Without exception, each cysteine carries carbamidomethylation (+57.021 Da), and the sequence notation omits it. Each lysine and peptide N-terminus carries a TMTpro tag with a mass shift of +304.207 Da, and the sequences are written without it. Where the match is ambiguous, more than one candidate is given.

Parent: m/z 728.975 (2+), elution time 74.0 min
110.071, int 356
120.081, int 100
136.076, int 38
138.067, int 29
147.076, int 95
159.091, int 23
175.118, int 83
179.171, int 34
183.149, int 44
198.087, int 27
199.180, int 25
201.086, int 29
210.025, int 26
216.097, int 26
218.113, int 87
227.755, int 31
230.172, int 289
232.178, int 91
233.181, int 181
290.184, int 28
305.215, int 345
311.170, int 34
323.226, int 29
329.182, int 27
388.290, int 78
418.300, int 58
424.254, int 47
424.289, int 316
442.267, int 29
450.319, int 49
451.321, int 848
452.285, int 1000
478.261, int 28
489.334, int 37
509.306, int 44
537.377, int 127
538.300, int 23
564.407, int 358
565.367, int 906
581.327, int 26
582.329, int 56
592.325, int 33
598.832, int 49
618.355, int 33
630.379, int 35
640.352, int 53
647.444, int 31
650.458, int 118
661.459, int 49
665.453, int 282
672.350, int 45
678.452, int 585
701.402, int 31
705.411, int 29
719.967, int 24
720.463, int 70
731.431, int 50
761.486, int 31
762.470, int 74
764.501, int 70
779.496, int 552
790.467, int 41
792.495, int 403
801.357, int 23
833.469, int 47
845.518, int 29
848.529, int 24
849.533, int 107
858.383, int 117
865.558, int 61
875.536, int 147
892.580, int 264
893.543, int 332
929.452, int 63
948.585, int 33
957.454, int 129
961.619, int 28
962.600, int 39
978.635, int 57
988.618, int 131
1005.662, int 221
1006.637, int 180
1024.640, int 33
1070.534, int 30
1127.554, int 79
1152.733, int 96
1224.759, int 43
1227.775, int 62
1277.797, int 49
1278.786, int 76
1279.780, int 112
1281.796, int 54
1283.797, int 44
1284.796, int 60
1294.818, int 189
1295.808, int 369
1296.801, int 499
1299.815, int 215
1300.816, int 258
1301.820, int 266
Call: FLINTIK
Confidence: weak
Also possible: FLINTLK [weak]
Peak assignments, taking the likeliest candidate: 120.08 (imm F) | 198.09 (internal NT-H2O) | 216.10 (internal NT) | 305.22 (intact tag) | 311.17 (internal INT-H2O) | 329.18 (internal INT) | 424.29 (a1) | 442.27 (internal LINT) | 451.32 (y1) | 452.29 (b1) | 537.38 (a2) | 564.41 (y2) | 565.37 (b2) | 647.44 (y3-H2O) | 650.46 (a3) | 665.45 (y3) | 678.45 (b3) | 719.97 (precursor-H2O^2) | 720.46 (precursor-NH3^2) | 761.49 (y4-H2O) | 762.47 (y4-NH3) | 764.50 (a4) | 779.50 (y4) | 792.50 (b4) | 875.54 (b5-H2O) | 892.58 (y5) | 893.54 (b5) | 988.62 (b6-H2O) | 1005.66 (y6)

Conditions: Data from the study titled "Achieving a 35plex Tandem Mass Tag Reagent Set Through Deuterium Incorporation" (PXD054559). The specimen is from Homo sapiens. Conditions of this sample: material: cells. Protease for the digest: trypsin. Precursor fragmentation: HCD.